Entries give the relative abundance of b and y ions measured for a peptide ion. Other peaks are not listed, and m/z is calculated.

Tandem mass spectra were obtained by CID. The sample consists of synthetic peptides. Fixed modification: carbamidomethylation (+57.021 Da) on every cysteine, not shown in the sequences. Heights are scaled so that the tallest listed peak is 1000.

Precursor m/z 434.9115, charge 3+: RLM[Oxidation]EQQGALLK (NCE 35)
[147.113, 138] [y1]
[187.144, 17] [y3++]
[209.118, 75] [b3++]
[251.173, 19] [y5++]
[260.197, 84] [y2]
[270.192, 113] [b2]
[273.639, 77] [b4++]
[315.203, 101] [y6++]
[337.668, 769] [b5++]
[373.281, 112] [y3]
[379.232, 74] [y7++]
[401.697, 830] [b6++]
[417.228, 621] [b3]
[430.208, 3] [b7++]
[443.753, 39] [y8++]
[444.318, 83] [y4]
[465.727, 98] [b8++]
[501.340, 1000] [y5]
[517.271, 36] [y9++]
[522.269, 177] [b9++]
[546.270, 255] [b4]
[578.811, 237] [b10++]
[629.398, 628] [y6]
[674.329, 110] [b5]
[757.457, 15] [y7]
[802.388, 6] [b6]
[859.409, 2] [b7]
[886.499, 8] [y8]
[930.446, 10] [b8]
[1043.530, 11] [b9]

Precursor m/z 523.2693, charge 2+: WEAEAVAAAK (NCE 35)
[147.113, 1] [y1]
[218.150, 20] [y2]
[230.150, 1] [y5++]
[289.187, 47] [y3]
[316.129, 375] [b2]
[330.190, 4] [y7++]
[360.224, 75] [y4]
[365.708, 1] [y8++]
[387.166, 66] [b3]
[430.230, 5] [y9++]
[459.293, 65] [y5]
[516.209, 61] [b4]
[530.330, 102] [y6]
[587.246, 14] [b5]
[659.372, 143] [y7]
[686.314, 22] [b6]
[730.409, 1000] [y8]
[757.352, 12] [b7]
[828.389, 12] [b8]
[859.452, 74] [y9]
[899.426, 21] [b9]

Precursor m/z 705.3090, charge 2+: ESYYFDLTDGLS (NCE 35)
[217.082, 9] [b2]
[276.155, 31] [y3]
[380.145, 51] [b3]
[391.182, 115] [y4]
[492.230, 714] [y5]
[543.209, 233] [b4]
[605.314, 702] [y6]
[690.277, 852] [b5]
[720.341, 598] [y7]
[805.304, 552] [b6]
[867.409, 522] [y8]
[918.388, 1000] [b7]
[1019.436, 304] [b8]
[1030.473, 101] [y9]
[1134.463, 82] [b9]
[1191.484, 848] [b10]
[1193.536, 24] [y10]
[1280.568, 4] [y11]
[1304.568, 158] [b11]

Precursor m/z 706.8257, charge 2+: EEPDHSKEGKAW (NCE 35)
[205.097, 13] [y1]
[259.092, 16] [b2]
[276.134, 39] [y2]
[356.145, 2] [b3]
[404.229, 19] [y3]
[461.251, 55] [y4]
[471.172, 7] [b4]
[471.743, 258] [y8++]
[476.704, 13] [b8++]
[505.215, 12] [b9++]
[529.257, 7] [y9++]
[569.262, 336] [b10++]
[577.783, 1000] [y10++]
[590.293, 65] [y5]
[604.781, 195] [b11++]
[608.231, 23] [b5]
[642.304, 61] [y11++]
[695.263, 19] [b6]
[718.388, 55] [y6]
[805.420, 121] [y7]
[823.358, 22] [b7]
[942.479, 112] [y8]
[952.401, 8] [b8]
[1009.422, 3] [b9]
[1057.506, 17] [y9]
[1137.517, 43] [b10]
[1154.559, 34] [y10]
[1208.554, 17] [b11]

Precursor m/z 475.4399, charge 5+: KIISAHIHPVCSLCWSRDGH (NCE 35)
[156.077, 26] [y1]
[162.080, 1] [y4+++]
[178.139, 5] [b3++]
[191.091, 1] [y5+++]
[213.098, 73] [y2]
[217.471, 1] [b6+++]
[242.186, 6] [b2]
[253.117, 3] [y6+++]
[255.166, 1] [b7+++]
[257.173, 4] [b5++]
[286.133, 12] [y5++]
[306.461, 9] [y7+++]
[325.703, 20] [b6++]
[328.125, 23] [y3]
[333.203, 4] [b9+++]
[344.156, 14] [y8+++]
[355.270, 14] [b3]
[366.226, 110] [b10+++]
[373.166, 7] [y9+++]
[379.172, 34] [y6++]
[382.245, 6] [b7++]
[419.569, 70] [b11+++]
[426.510, 52] [y10+++]
[442.302, 324] [b4]
[448.580, 17] [b12+++]
[450.774, 346] [b8++]
[459.188, 225] [y7++]
[459.533, 225] [y11+++]
[484.226, 36] [y4]
[486.275, 39] [b13+++]
[491.884, 602] [y12+++]
[499.301, 21] [b9++]
[513.340, 24] [b5]
[515.730, 97] [y8++]
[539.618, 21] [b14+++]
[548.835, 46] [b10++]
[559.246, 256] [y9++]
[571.258, 61] [y5]
[575.265, 88] [y14+++]
[620.951, 120] [y15+++]
[630.655, 121] [b16+++]
[639.261, 1000] [y10++]
[644.630, 33] [y16+++]
[650.398, 18] [b6]
[672.366, 57] [b12++]
[673.641, 278] [y17+++]
[682.689, 8] [b17+++]
[688.795, 44] [y11++]
[711.335, 68] [y18+++]
[721.031, 12] [b18+++]
[728.908, 27] [b13++]
[737.322, 103] [y12++]
[740.038, 2] [b19+++]
[757.338, 53] [y6]
[763.482, 25] [b7]
[805.851, 18] [y13++]
[808.924, 3] [b14++]
[862.393, 8] [y14++]
[900.541, 6] [b8]
[901.963, 3] [b15++]
[917.368, 27] [y7]
[930.923, 1] [y15++]
[945.479, 1] [b16++]
[966.441, 1] [y16++]
[1030.452, 3] [y8]
[1066.499, 9] [y18++]
[1117.484, 1] [y9]

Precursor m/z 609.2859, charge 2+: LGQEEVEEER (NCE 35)
[171.113, 4] [b2]
[175.119, 25] [y1]
[299.171, 169] [b3]
[304.162, 297] [y2]
[331.161, 10] [y5++]
[395.682, 9] [y6++]
[428.214, 259] [b4]
[433.204, 396] [y3]
[460.204, 12] [y7++]
[524.233, 486] [y8++]
[552.744, 184] [y9++]
[557.257, 238] [b5]
[562.247, 1000] [y4]
[656.325, 255] [b6]
[661.315, 766] [y5]
[785.368, 148] [b7]
[790.358, 733] [y6]
[914.410, 149] [b8]
[919.400, 798] [y7]
[1043.453, 91] [b9]
[1047.459, 56] [y8]
[1104.480, 178] [y9]

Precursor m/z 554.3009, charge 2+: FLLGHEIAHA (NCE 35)
[227.114, 68] [y2]
[261.160, 142] [b2]
[298.151, 36] [y3]
[339.172, 83] [y6++]
[349.187, 2] [b6++]
[367.683, 46] [y7++]
[374.244, 24] [b3]
[411.235, 48] [y4]
[424.225, 493] [y8++]
[431.265, 18] [b4]
[480.767, 97] [y9++]
[509.777, 1000] [b9++]
[540.278, 95] [y5]
[568.324, 30] [b5]
[677.337, 82] [y6]
[697.367, 47] [b6]
[734.358, 258] [y7]
[810.451, 50] [b7]
[847.442, 241] [y8]
[881.488, 116] [b8]
[960.526, 6] [y9]
[1018.547, 2] [b9]

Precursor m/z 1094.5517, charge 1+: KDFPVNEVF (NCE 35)
[391.198, 41] [b3]
[394.197, 25] [y3]
[488.250, 9] [b4]
[508.240, 10] [y4]
[587.319, 173] [b5]
[607.309, 6] [y5]
[701.362, 91] [b6]
[704.361, 257] [y6]
[830.404, 293] [b7]
[851.430, 268] [y7]
[929.473, 1000] [b8]
[966.457, 18] [y8]

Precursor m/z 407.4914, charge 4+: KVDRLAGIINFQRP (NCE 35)
[116.071, 5] [y1]
[167.104, 8] [b4+++]
[172.102, 2] [b3++]
[200.619, 31] [y3++]
[204.799, 4] [b5+++]
[228.171, 48] [b2]
[228.478, 48] [b6+++]
[247.485, 5] [b7+++]
[250.153, 5] [b4++]
[272.172, 477] [y2]
[274.153, 302] [y4++]
[285.180, 14] [b8+++]
[306.695, 6] [b5++]
[322.875, 176] [b9+++]
[331.174, 190] [y5++]
[342.214, 12] [b6++]
[343.198, 11] [b3]
[360.889, 186] [b10+++]
[370.724, 93] [b7++]
[387.716, 28] [y6++]
[400.230, 488] [y3]
[409.912, 19] [b11+++]
[427.266, 1000] [b8++]
[428.923, 12] [y11+++]
[444.259, 3] [y7++]
[452.598, 94] [b12+++]
[467.265, 3] [y12+++]
[472.769, 5] [y8++]
[483.808, 549] [b9++]
[499.299, 306] [b4]
[500.288, 13] [y13+++]
[504.632, 204] [b13+++]
[508.288, 10] [y9++]
[540.830, 949] [b10++]
[547.299, 353] [y4]
[612.383, 4] [b5]
[614.364, 368] [b11++]
[661.342, 72] [y5]
[678.393, 1] [b12++]
[683.420, 17] [b6]
[700.394, 9] [y12++]
[740.441, 5] [b7]
[774.426, 1] [y6]
[853.525, 4] [b8]